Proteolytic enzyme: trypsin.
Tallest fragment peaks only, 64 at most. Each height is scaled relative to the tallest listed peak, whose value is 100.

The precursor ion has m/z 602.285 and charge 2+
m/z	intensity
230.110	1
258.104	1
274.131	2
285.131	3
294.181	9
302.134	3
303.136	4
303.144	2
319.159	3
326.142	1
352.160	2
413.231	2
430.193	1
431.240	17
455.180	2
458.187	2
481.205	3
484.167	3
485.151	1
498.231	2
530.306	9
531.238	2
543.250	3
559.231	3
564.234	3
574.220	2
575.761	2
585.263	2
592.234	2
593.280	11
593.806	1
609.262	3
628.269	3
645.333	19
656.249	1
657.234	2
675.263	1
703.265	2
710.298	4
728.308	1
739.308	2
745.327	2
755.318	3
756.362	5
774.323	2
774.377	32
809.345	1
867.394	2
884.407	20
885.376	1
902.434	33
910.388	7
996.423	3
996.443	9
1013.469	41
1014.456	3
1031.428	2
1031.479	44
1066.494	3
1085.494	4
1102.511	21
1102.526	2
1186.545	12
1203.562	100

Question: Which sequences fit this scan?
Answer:
1. TAEQEDVHFK (secure)

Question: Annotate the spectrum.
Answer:
  285.131 int HF
  294.181 y2
  302.134 b3
  352.160 int DVH
  413.231 y3-H2O
  430.193 b4
  431.240 y3
  458.187 int AEQE
  481.205 int EDVH
  530.306 y4
  531.238 a5
  543.250 y9-NH3++
  559.231 b5
  593.280 prec-H2O++
  645.333 y5
  656.249 b6-H2O
  657.234 b6-NH3
  755.318 b7-H2O
  756.362 y6-H2O
  774.377 y6
  902.434 y7
  910.388 b8
  1013.469 y8-H2O
  1014.456 y8-NH3
  1031.479 y8
  1085.494 y9-NH3
  1102.511 y9
  1203.562 prec

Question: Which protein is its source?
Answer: Calcium channel YVC1 (YVC1, Q12324), residues 603 to 612.